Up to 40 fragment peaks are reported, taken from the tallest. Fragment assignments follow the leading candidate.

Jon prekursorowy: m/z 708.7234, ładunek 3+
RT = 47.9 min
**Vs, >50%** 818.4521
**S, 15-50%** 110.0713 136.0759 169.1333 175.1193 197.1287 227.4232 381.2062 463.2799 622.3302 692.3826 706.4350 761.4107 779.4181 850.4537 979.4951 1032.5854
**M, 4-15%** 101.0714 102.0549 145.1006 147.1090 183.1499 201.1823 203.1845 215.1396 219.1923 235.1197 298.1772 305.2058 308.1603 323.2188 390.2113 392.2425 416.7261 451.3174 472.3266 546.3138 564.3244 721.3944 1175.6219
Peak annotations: 175.12 y1 +R, 622.33 y5, 721.39 y6 +V, 818.45 y7 +P, 1032.59 y9 +TI, 392.24 b1 +(+304.21)-S, 463.28 b2 +A, 564.32 b3 +T, 692.38 b4 +Q, 779.42 b5 +S, 850.45 b6 +A, 979.50 b7 +E, 546.31 b3-H2O, 761.41 b5-H2O, 1175.62 b9-H2O, 169.13 int PV-CO, 197.13 int PV, 215.14 int IT, 298.18 int PVT, 101.07 Imm-Q, 102.05 Imm-E
Peptide call: (+304.21)-SATQSAEITIPVTFQAR (99%)
Formula: C86[13C]7H154N25[15N]O30
Theoretical neutral mass: 2123.1529 Da
Precursor mass error: -2.1 ppm
Intensity explained: 63%
Bond coverage: 12 of 16
Order not shown by the fragments: T9-I10, T13-A16

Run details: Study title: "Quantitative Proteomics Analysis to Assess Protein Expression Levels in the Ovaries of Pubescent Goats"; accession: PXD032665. Sample organism: Capra hircus. Sample conditions: strain: Anhui white goat; material: ovary; itraq mix: prepubertal and pubertal ovaries. Digestion protease: trypsin. Tandem mass spectra were obtained on Q Exactive HF.